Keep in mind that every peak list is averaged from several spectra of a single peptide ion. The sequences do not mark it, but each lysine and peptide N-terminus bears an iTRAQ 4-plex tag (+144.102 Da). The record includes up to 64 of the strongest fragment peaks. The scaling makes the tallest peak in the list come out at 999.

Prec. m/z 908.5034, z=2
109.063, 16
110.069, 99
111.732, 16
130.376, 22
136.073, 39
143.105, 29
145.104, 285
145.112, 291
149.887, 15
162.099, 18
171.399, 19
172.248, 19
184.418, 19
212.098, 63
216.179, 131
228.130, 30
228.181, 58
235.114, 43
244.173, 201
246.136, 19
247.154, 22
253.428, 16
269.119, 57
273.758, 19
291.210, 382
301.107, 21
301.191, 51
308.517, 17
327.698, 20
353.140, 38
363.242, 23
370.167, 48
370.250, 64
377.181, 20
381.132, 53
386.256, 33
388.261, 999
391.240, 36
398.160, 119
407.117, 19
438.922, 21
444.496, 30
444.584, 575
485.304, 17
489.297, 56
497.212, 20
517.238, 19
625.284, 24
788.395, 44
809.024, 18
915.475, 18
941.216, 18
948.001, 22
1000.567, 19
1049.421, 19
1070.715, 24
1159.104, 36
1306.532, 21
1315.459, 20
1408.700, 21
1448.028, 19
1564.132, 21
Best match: VFPNGEVQYLHPK
Conf.: good
Close rivals: none
PTMs: only the fixed ones; Calculated mass: 1814.9923 Da; Share of listed intensity explained: 59%; Backbone bonds with an ion: 5 of 12
Explained peaks:
110.069: H immonium
136.073: Y immonium
145.104: tag ion
212.098: PN internal
216.179: a1
228.130: VQ internal
235.114: HP internal
244.173: b1
269.119: PNG internal
291.210: y1
301.107: NGE internal
363.242: a2
370.250: y2-H2O
388.261: y2
391.240: b2
398.160: PNGE internal
625.284: PNGEVQ internal
788.395: b6
1408.700: y11-NH3

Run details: Species sampled: Arabidopsis thaliana. Ion dissociation was performed by HCD.